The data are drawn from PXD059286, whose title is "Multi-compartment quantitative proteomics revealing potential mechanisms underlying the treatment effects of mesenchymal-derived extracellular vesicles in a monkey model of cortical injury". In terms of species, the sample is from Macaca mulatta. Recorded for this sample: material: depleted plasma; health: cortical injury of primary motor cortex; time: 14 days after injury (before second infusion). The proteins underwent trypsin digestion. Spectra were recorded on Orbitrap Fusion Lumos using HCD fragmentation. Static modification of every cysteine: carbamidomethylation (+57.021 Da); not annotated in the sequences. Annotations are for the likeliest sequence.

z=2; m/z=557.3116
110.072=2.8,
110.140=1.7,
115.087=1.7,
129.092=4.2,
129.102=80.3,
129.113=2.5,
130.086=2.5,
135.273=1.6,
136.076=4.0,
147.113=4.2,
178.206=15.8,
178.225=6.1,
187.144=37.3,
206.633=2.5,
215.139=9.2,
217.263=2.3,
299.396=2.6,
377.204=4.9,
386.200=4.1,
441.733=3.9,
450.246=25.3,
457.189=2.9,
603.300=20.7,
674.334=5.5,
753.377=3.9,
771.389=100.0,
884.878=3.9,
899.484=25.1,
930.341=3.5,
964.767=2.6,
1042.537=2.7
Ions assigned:
129.10	y1-H2O+
130.09	y1-NH3+
147.11	y1+
187.14	a2+
215.14	b2+
377.20	y3+
386.20	y7++
441.73	y8-NH3++
450.25	y8++
603.30	y5+
674.33	y6+
753.38	y7-H2O+
771.39	y7+
899.48	y8+
Ranking:
#1 TIKPAPETEK (confidence 99%)
PTMs: none; Chemical formula: C49H84N12O17; Mass error: +0.8 ppm; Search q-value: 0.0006; Measured neutral mass: 1112.609 Da